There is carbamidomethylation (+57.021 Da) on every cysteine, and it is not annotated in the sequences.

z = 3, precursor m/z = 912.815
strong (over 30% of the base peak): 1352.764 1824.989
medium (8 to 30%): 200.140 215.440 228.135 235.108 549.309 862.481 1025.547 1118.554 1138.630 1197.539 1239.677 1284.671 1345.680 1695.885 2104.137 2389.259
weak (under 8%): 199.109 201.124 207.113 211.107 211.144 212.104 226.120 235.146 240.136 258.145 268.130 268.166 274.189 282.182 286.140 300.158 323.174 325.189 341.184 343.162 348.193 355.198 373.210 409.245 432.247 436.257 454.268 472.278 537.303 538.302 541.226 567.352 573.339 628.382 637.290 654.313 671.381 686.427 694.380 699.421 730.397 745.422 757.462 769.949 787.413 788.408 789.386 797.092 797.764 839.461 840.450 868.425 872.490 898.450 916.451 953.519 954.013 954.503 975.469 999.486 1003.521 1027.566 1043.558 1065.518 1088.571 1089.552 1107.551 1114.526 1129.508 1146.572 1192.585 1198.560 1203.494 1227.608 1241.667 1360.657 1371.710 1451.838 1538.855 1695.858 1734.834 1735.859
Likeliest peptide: SFLPSTPTPIPNLSPPNHPAPAAPSTK [90%]
Mods: none
Share of listed intensity explained: 26%
Bond coverage: 11 of 26
Source protein: Uncharacterized protein (LOC100330243, A0AC58IFG1)
Location: 595-621
Species: Danio rerio
Order not fixed by the main ion series: S1-F2, P4-T6, P7-T8, P9-I10, N12-L13, P15-H18, P19-A20, P21-A23, P24-K27
Marked peaks: a2 207.11, b2 235.11, int APA 240.14, int PST-H2O 268.13, int PST 286.14, int TPT 300.16, int IPN 325.19, b3 348.19, int PTPI 409.25, y4 432.25, y7 671.38, y24³⁺ 797.09, y9 839.46, y19²⁺ 953.52, y19²⁺+i 954.01, y21-H2O²⁺ 1043.56, b11 1138.63, y13 1284.67, y14 1371.71, y17 1695.89, y21 2104.14, y24 2389.26

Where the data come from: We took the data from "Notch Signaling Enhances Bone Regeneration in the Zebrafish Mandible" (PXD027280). Origin (species): Danio rerio. Sample details: material: regenerating mandible tissue. Enzyme used for proteolysis: trypsin. Which instrument? Q Exactive HF. Multiply charged fragments may be listed at their singly charged m/z, since the data were charge-deconvoluted.